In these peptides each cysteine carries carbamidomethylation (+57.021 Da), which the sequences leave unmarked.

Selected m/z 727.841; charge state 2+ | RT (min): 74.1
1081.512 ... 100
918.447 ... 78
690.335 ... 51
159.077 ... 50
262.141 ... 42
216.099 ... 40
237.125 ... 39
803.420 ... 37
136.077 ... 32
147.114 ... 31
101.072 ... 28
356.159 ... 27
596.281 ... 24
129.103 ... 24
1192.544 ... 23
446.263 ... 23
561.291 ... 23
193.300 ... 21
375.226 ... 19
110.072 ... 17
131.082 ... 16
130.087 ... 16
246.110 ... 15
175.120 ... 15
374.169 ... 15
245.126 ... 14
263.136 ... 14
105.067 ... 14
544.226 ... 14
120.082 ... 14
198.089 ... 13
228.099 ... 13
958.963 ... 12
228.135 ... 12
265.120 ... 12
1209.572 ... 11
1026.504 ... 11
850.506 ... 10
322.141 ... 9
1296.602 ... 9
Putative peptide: TGSQYDIQ[Deamidated]DAIDK
Estimated confidence: 99%
Elemental formula: C61H95N15O26
Calculated monoisotopic mass: 1453.6573 Da
Intensity explained: 77%
Source protein: Desmoplakin (DSP, P15924)
Protein positions: 2524-2536
Organism: Homo sapiens
Measured neutral mass: 1453.667 Da
Annotation:
- 147.114: y1
- 262.141: y2
- 375.226: y3
- 446.263: y4
- 561.291: y5
- 690.335: y6
- 803.420: y7
- 918.447: y8
- 1081.512: y9
- 1209.572: y10
- 1296.602: y11
- 159.077: b2
- 246.110: b3
- 374.169: b4
- 129.103: y1-H2O
- 130.087: y1-NH3
- 1192.544: y10-NH3
- 596.281: y10-H2O++
- 228.099: b3-H2O
- 356.159: b4-H2O
- 131.082: a2
- 198.089: SQ-H2O internal
- 216.099: SQ internal
- 101.072: immonium Q
- 136.077: immonium Y

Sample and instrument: The sample was taken from Homo sapiens. Sample conditions: material: saliva; clinical group: healthy. The digestion used trypsin. Fragmentation method: HCD.